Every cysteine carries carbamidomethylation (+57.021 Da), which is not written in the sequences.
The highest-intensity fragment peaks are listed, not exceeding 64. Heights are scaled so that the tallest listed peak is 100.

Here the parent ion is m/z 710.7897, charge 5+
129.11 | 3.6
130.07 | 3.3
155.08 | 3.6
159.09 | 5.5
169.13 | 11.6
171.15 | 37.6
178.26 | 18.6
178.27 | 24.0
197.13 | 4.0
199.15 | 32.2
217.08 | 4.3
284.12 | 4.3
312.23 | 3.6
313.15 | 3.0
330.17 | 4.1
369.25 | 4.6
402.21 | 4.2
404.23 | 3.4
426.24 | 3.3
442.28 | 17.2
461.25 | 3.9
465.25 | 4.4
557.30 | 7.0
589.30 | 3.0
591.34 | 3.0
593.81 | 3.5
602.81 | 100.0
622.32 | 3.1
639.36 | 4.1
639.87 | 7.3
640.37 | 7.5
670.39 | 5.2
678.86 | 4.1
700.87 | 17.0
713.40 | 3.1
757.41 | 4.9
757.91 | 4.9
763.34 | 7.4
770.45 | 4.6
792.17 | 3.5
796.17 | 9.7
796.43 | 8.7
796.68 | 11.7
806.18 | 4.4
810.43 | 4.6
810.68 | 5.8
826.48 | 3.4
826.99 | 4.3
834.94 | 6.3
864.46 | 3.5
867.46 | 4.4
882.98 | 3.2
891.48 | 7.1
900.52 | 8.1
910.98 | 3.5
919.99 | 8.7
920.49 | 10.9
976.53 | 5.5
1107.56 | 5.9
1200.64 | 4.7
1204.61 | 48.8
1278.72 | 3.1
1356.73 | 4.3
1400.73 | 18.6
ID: VVLGPGTGLGVGGLVHAQHTWIPVPGEGGHIDLGPR
Reliability: strong, 90%
Modified residues: none
Theoretical neutral mass: 3548.9005 Da
Precursor error: +3.3 ppm
Intensity explained: 61%
Organism: Rhizobium etli
Neutral mass: 3548.912 Da
Fragment assignments: 155.08 [int(GP)], 159.09 [imm W], 169.13 [int(PV-CO)], 171.15 [a2], 197.13 [int(PV)], 199.15 [b2], 284.12 [int(PGE)], 312.23 [b3], 313.15 [int(GPGT)], 369.25 [b4], 402.21 [y12(3+)], 404.23 [y7(2+)], 426.24 [int(PGTGL)], 442.28 [y4], 461.25 [y9(2+)], 557.30 [y5], 593.81 [y12-H2O(2+)], 602.81 [y12(2+)], 670.39 [y6], 700.87 [y14(2+)], 757.41 [y15(2+)], 757.91 [y15(2+) isotope], 867.46 [y25(3+)], 1107.56 [y11], 1204.61 [y12], 1400.73 [y14]

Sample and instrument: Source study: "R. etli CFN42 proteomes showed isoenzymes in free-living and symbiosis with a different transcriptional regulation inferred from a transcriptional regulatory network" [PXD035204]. Material from Rhizobium etli CFN 42 was analysed. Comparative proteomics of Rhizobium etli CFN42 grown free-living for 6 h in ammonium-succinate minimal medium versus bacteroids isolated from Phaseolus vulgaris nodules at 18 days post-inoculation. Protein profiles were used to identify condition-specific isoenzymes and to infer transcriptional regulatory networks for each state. Sample conditions: strain: CFN42; material: bacteroids from root nodules; setting: symbiosis with Phaseolus vulgaris; time: 18 days post-inoculation. The digesting enzyme was trypsin. How were the spectra acquired? On LTQ, using HCD.